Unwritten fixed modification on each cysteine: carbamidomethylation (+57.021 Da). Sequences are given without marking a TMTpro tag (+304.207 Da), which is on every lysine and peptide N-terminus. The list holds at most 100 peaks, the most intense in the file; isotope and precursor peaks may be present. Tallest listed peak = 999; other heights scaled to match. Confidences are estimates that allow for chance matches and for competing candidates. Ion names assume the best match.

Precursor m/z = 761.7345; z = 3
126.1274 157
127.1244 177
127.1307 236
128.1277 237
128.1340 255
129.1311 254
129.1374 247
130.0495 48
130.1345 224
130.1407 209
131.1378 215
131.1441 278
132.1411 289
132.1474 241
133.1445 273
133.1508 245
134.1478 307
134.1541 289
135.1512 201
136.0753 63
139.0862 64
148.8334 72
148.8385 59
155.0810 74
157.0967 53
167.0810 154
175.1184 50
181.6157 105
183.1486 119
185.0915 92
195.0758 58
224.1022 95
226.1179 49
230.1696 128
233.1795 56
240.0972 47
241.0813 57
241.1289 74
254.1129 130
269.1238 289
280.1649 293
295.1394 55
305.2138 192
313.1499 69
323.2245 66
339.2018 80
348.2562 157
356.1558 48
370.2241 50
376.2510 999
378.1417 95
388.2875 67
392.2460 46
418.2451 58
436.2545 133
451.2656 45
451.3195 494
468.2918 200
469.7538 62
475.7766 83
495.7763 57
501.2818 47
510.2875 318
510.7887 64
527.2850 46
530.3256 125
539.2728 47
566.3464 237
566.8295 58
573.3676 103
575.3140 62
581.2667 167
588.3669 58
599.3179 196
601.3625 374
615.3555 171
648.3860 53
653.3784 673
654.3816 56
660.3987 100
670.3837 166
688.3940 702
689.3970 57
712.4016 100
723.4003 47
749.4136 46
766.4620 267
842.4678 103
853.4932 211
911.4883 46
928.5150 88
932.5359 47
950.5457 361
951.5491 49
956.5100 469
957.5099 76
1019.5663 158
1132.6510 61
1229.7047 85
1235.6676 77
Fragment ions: y1 +K (451.3195), y2 +D (566.3464), y3 +S (653.3784), y4 +L (766.4620), y5 +S (853.4932), y6 +P (950.5457), y6^2 (475.7766), b1 +A (376.2510), b3 +PG (530.3256), b4 +A (601.3625), b5 +S (688.3940), b7 +PG (842.4678), b8 +N (956.5100), y5-H2O^2 (418.2451), y6-H2O (932.5359), y7-H3PO4 (1019.5663), y7-H3PO4^2 (510.2875), y8-H3PO4 (1132.6510), y8-H3PO4^2 (566.8295), y9-H3PO4 (1229.7047), y9-H3PO4^2 (615.3555), y12-H3PO4^2 (749.4136), b5-H2O (670.3837), b11-H3PO4 (1235.6676), a1 (348.2562), a4 (573.3676), a5 (660.3987), a8 (928.5150), internal PG (155.0810), internal SP-CO (157.0967), internal SP-H2O (167.0810), internal SP (185.0915), internal PGA (226.1179), internal PGN (269.1238), internal PGAS (313.1499), internal SPGN (356.1558), internal PLS(+79.97) (378.1417), cleaved tag (305.2138), reporter ion (126.1274), reporter ion (127.1244), reporter ion (127.1307), reporter ion (128.1277), reporter ion (128.1340), reporter ion (129.1311), reporter ion (129.1374), reporter ion (130.1345), reporter ion (130.1407), reporter ion (131.1378), reporter ion (131.1441), reporter ion (132.1411), reporter ion (132.1474), reporter ion (133.1445), reporter ion (133.1508), reporter ion (134.1478), reporter ion (134.1541), reporter ion (135.1512), y7-H3PO4^2+i (510.7887), y3+i (654.3816), b5+i (689.3970), y6+i (951.5491), b8+i (957.5099)
ID: APGASPGNPLS(+79.97)PSLSDK, 99%
Elemental formula: C84[13C]14H162N21[15N]4O34P
Matched intensity: 79%
Protein's organism: Homo sapiens
Measured neutral mass: 2282.182 Da
Order not fixed by the main ion series: P2-G3, P6-G7, P9-S11

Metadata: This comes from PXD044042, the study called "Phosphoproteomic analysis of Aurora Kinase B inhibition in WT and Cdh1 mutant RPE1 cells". The sample comes from Homo sapiens. Sample conditions: strain: RPE1; material: cells; tmt mix: wild type and Cdh1 mutant, barasertib and untreated. Enzyme used for proteolysis: trypsin. How were the spectra acquired? On Orbitrap Eclipse, using HCD.